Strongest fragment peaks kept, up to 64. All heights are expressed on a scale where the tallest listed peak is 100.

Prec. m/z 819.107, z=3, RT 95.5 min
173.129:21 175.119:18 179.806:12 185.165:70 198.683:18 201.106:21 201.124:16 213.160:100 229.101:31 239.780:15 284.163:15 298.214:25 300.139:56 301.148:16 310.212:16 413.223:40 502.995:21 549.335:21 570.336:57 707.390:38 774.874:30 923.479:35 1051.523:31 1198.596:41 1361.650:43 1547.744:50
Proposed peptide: VLVPMALLAWYFTNEHPNALR (fairly confident)
Theoretical neutral mass: 2454.2882 Da; Explained intensity: 74%; Cleavages seen: 8 of 20; Order taken from the database: V1-L2, V3-A9, T13-E15, P17-L20
Labelled peaks:
173.129 21 unknown
175.119 18 y1
179.806 12 unknown
185.165 70 a2
198.683 18 unknown
201.106 21 internal PM-CO
201.124 16 unknown
213.160 100 b2
229.101 31 internal PM
239.780 15 unknown
284.163 15 unknown
298.214 25 internal ALL
300.139 56 internal PMA
301.148 16 unknown
310.212 16 internal LVP
413.223 40 internal PMAL
502.995 21 unknown
549.335 21 unknown
570.336 57 y5
707.390 38 y6
774.874 30 unknown
923.479 35 unknown
1051.523 31 y9
1198.596 41 y10
1361.650 43 y11
1547.744 50 y12

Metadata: Peptides were produced with trypsin as the protease. The experiment used HCD for fragmentation.